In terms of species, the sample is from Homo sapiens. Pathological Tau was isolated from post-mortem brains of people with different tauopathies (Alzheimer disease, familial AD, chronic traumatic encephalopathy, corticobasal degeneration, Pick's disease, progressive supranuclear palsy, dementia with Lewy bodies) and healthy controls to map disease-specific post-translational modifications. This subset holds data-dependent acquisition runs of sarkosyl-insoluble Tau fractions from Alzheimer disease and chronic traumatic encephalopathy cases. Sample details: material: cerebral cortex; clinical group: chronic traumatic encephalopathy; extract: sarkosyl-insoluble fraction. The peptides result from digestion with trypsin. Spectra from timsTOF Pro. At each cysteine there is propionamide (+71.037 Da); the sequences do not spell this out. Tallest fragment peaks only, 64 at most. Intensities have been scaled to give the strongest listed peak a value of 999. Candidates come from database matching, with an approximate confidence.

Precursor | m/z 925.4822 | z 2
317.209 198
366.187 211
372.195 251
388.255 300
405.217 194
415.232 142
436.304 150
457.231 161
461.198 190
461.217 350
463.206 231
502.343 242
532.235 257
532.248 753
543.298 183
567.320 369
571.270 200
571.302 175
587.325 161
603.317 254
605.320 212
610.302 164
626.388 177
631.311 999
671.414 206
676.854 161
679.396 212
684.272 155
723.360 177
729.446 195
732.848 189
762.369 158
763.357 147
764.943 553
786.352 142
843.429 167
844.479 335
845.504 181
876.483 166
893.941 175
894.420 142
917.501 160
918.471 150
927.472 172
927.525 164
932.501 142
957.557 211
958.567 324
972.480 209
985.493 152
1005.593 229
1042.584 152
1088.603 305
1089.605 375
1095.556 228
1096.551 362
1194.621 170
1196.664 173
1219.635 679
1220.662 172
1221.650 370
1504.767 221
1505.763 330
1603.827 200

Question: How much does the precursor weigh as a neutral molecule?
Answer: By the relation M = (m/z − 1.00728) × 2, M is 1848.950 Da.

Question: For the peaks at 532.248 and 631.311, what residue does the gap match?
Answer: Observed 99.063, residue mass 99.068, matched to valine (V).

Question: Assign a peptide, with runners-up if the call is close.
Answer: M(+15.99)VVDAVMMLDDLLQLK
Confidence: very high

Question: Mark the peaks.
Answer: y3 = 388.255, LDDL internal = 457.231, b4 = 461.198, b5 = 532.248, a6 = 603.317, b6 = 631.311, y6 = 729.446, y15-NH3++ = 843.429, y7 = 844.479, y8 = 957.557, y9 = 1088.603, y9 isotope = 1089.605, y10 = 1219.635, y13 = 1504.767, y13 isotope = 1505.763, y14 = 1603.827

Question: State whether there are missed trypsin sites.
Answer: None present.

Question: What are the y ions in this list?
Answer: y3, y6, y7, y8, y9, y10, y13 and y14.

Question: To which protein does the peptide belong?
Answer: T-complex protein 1 subunit eta (CCT7, Q99832), residues 178 to 193.

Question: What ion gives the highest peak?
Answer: m/z: 631.311 | Ion: b6 | Description: the first 6 residues (MVVDAV), charge 1+